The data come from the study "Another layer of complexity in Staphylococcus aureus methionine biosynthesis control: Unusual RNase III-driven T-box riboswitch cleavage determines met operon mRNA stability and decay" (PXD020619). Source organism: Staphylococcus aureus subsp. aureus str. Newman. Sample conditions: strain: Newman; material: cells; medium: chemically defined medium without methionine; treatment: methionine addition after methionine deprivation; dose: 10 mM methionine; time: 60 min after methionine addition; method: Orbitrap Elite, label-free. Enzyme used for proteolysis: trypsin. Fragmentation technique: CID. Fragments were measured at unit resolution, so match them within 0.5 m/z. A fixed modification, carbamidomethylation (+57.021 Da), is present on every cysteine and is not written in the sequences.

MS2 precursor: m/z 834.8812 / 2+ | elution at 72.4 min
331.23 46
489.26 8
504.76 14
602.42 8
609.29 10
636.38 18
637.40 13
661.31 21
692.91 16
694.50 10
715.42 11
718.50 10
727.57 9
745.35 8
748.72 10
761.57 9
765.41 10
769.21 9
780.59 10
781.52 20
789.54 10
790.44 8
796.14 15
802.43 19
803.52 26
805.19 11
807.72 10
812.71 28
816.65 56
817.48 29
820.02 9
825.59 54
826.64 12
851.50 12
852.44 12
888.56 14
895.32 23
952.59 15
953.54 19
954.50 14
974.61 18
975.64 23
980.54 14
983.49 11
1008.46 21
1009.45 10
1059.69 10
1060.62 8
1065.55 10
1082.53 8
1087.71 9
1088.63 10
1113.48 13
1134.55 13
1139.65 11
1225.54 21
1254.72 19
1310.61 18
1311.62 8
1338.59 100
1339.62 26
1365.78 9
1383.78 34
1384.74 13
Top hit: M(+15.99)YGGT(-18.01)CINIGCIPSK (confidence 75%) or none of these (confidence 25%)
Explained peaks: y(3) at 331.23, y(6) at 661.31, y(14)++ at 761.57, precursor-H2O++ at 825.59, y(8) at 888.56, b(8) at 895.32, b(9) at 1008.46, b(9) 13C at 1009.45, b(10) at 1065.55, b(11) at 1225.54, a(12) at 1310.61, b(12) at 1338.59, b(12) 13C at 1339.62